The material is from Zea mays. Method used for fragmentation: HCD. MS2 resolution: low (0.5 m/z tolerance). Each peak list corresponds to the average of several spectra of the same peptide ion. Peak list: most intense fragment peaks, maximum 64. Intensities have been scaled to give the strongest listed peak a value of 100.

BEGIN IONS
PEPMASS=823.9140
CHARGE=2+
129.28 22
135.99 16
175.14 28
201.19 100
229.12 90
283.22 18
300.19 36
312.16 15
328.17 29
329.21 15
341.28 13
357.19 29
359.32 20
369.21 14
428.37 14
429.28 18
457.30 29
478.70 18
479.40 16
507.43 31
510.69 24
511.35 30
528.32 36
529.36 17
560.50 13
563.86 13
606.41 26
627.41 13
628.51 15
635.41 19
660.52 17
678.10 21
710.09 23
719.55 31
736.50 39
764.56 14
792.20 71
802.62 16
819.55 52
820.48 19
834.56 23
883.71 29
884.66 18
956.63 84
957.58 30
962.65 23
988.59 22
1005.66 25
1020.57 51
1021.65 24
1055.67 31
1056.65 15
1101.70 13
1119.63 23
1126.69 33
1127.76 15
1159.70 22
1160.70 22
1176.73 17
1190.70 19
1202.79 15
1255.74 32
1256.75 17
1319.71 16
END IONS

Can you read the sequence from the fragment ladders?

Charge 2+ and m/z 823.9140 put the neutral mass of the precursor at 1645.813 Da.

Take water plus a proton (19.018) as the start and read the y series from the C-terminus:
y1 175.14: +156.12 = R
y3 359.32: +184.18 = tentatively A + L/I, or P + S, order unknown
y5 635.41: +276.09 = tentatively E + F, or E + M(+15.99), or L/I + Y, order unknown
y6 736.50: +101.09 = T
y8 1020.57: +284.07 = tentatively F + H, or H + M(+15.99), or K/Q + R, order unknown
y9 1119.63: +99.06 = V
y10 1190.70: +71.07 = A
y11 1319.71: +129.01 = E
Subtract the last y ion from the whole peptide (MH+): 327.11 = unidentified residues

b ladder, read from the N-terminal end, beginning with a proton (1.007):
b2 229.12: +228.11 = tentatively D + L/I, or E + V, or M + P, or N + N, order unknown
b3 328.17: +99.05 = V
b4 457.30: +129.13 = E
b5 528.32: +71.02 = A
b6 627.41: +99.09 = V
b7 764.56: +137.15 = H
b 1159.70: +395.14 = unidentified residues

b 764.56 plus y 736.50 differs from the neutral mass plus two protons by 146.77 = maybe F, or M(+15.99)
b 1159.70 plus y 635.41 differs from the neutral mass plus two protons by 147.28 = F
b 1159.70 plus y 359.32 differs from the neutral mass plus two protons by 128.81 = E

Reading, N- to C-terminus: [228.11]VEAVH[146.77]TFE[184.18]R (unresolved stretches are given as masses).

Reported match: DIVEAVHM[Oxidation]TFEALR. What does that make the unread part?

Gap 228.11 -> DI (228.111)
Gap 146.77 -> M[Oxidation] (147.035)
Gap 184.18 -> AL (184.121)
The peptide's calculated mass is 1645.813 Da.

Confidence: near certain
Fragment ions:
y1+ 175.14
y3+ 359.32
y5+ 635.41
y6+ 736.50
y8+ 1020.57
y9+ 1119.63
y9++ 560.50
y10+ 1190.70
y11+ 1319.71
y11++ 660.52
y12++ 710.09
b2+ 229.12
b3+ 328.17
b4+ 457.30
b5+ 528.32
b6+ 627.41
b7+ 764.56
b10+ 1159.70
y3-H2O+ 341.28
a2+ 201.19
a3+ 300.19
a4+ 429.28
b5+ M+1 529.36
y8+ M+1 1021.65